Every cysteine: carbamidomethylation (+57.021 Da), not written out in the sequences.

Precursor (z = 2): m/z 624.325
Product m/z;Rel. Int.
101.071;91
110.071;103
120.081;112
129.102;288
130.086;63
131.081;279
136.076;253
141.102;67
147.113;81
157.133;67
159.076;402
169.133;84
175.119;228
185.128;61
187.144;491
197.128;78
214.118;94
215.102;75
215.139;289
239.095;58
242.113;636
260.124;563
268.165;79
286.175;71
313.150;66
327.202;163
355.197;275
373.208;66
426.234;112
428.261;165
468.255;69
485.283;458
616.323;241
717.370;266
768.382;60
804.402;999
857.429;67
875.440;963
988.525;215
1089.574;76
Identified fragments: 175.119: y1 | 428.261: y4 | 485.283: y5 | 616.323: y6 | 717.370: y7 | 804.402: y8 | 875.440: y9 | 988.525: y10 | 1089.574: y11 | 159.076: b2 | 260.124: b3 | 373.208: b4 | 468.255: y5-NH3 | 857.429: y9-H2O | 242.113: b3-H2O | 355.197: b4-H2O | 426.234: b5-H2O | 131.081: a2 | 157.133: internal-LA-CO | 185.128: internal-LA | 187.144: internal-TL-CO | 197.128: internal-TL-H2O | 215.139: internal-TL | 268.165: internal-ATL-H2O | 286.175: internal-ATL
Peptide matches: {"SATLASTMGPGVR": "99%"}
Mods: none | Theoretical neutral mass: 1246.6340 Da | Intensity explained: 81% | Bond coverage: 9 of 12 | Protein: Large ribosomal subunit protein uL1 (rplA, C7G6S5) | Position in protein: 211-223 | Species: Roseburia intestinalis

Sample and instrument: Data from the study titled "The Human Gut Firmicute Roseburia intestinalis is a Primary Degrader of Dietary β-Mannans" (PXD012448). Sample: Roseburia intestinalis L1-82. Conditions of this sample: strain: L1-82; genome: PRJNA30005; medium: YCFA with 0.5% glucose; time: mid-exponential phase. Proteins were cut into peptides with trypsin. For these measurements the instrument was Q Exactive and fragmentation was done by HCD.